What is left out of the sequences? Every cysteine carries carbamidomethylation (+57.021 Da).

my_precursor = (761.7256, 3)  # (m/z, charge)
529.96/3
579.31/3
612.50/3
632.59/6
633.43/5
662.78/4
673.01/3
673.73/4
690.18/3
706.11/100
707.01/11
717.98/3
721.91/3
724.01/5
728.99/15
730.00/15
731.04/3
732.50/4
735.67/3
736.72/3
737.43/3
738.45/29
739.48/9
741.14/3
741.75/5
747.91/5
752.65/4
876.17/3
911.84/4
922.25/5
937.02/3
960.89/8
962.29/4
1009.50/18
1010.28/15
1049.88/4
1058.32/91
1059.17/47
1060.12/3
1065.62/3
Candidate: APPPVAYNPIHS[Phospho]PSYPLAAIK (fair); or APPPVAYNPIHSPS[Phospho]YPLAAIK (speculative); or APPPVAYNPIHSPSY[Phospho]PLAAIK (speculative)
These differ only in where the modification sits.
Source protein: Synaptopodin-2 (Synpo2, Q91YE8); Position in protein: 912-932; Organism: Mus musculus; Neutral mass: 2282.155 Da
Annotation for the leading candidate:
579.31,b11++
612.50,y6+
706.11,b14-H3PO4++ or y19+++
737.43,y13++
738.45,y20+++
1009.50,y18++
1058.32,y19++

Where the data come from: Sample from Mus musculus. Hearts ground in liquid nitrogen, lysed in 8 M urea, reduced, alkylated and trypsin-digested, then desalted on tC18. Phosphopeptides enriched by Fe-IMAC; nanoLC C18 90 min gradient on an Orbitrap Velos, top-20 CID data-dependent acquisition. Experimental condition: material: heart; extract: phosphopeptide enrichment (Fe-IMAC); method: LTQ Orbitrap Velos, CID ion trap MS/MS. Digestion: trypsin. The peptide ions were fragmented by CID. Expect fragment mass errors of up to 0.5 m/z.